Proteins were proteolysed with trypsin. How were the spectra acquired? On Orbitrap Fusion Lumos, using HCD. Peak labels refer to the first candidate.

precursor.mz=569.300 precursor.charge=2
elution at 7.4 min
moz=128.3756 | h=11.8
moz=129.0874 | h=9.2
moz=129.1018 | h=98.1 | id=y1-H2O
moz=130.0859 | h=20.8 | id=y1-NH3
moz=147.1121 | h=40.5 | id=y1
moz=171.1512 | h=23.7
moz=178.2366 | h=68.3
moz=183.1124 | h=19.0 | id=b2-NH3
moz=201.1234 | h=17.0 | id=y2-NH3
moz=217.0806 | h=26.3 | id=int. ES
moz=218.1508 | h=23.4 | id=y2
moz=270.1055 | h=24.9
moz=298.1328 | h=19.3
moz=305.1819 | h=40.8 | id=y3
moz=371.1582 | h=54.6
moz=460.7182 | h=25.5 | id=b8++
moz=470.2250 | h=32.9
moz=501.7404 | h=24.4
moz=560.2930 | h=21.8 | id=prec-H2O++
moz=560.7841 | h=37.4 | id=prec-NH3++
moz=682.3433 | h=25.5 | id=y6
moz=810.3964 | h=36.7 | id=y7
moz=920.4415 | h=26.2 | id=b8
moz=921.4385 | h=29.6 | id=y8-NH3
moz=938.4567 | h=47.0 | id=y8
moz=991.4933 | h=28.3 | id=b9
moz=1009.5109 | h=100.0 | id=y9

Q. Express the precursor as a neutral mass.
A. With 1.00728 as the proton mass, (m/z − 1.00728) × 2 = 1136.585 Da.

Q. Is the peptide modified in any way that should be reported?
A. No reportable modification.

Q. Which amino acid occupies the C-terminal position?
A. Lysine (K).

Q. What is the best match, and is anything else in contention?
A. KAQQFTESAK (prob. 99%)